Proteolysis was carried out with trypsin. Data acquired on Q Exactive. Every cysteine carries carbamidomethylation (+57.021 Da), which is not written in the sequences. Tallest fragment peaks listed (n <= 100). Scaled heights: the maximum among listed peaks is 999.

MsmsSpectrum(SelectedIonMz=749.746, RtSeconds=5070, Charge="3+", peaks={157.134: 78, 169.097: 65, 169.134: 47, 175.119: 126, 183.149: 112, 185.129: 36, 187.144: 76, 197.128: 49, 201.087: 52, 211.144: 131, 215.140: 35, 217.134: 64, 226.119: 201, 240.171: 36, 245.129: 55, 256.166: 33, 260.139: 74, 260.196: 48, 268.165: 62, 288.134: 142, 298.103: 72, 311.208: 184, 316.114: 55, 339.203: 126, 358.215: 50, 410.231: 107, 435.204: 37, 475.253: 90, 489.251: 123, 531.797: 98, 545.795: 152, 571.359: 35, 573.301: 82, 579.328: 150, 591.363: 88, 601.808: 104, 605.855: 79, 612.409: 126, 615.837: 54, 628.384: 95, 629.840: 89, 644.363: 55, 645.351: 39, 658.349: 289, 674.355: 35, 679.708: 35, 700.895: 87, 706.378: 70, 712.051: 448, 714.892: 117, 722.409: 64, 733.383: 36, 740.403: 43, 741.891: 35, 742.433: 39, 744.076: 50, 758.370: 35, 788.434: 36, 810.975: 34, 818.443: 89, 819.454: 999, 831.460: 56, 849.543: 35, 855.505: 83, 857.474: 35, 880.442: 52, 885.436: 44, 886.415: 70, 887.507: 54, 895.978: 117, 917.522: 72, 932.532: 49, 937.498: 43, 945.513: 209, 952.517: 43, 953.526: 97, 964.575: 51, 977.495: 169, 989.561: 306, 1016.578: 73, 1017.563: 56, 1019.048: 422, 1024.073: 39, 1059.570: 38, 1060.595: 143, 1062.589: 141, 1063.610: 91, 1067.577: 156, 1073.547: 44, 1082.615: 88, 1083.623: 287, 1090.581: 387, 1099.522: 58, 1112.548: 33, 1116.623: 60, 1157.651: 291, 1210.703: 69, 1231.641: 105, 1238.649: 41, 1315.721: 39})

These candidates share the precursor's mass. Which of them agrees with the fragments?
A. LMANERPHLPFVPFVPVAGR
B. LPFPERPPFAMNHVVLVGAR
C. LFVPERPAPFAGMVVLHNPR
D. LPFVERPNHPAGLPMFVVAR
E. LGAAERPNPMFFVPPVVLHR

D
How many b and y ions does each candidate match? 3 for A, 8 for B, 5 for C, 24 for D and 4 for E.

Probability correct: 0.99
Peaks accounted for: 819.45 y7, 712.05 y19+++, 1019.05 y18++, 1090.58 b9, 989.56 y9, 1157.65 y11, 658.35 b12++, 945.51 y17++, 226.12 PAG internal, 1067.58 y19++, 545.80 b9++, 579.33 y11++, 1060.60 y10, 1062.59 a9, 211.14 b2, 339.20 PAGL internal, 175.12 y1, 489.25 LPMF internal, 895.98 y16++, 714.89 b13++, 183.15 a2, 410.23 y7++, 953.53 b8, 629.84 b11++, 591.36 y5, 706.38 b13-NH3++, 169.10 PA internal, 217.13 PF-CO internal, 722.41 y6, 268.17 GLP internal, 831.46 y15++, 245.13 PF internal, 744.08 precursor-NH3+++, 358.22 b3, 932.53 y8, 1073.55 b9-NH3, 742.43 b6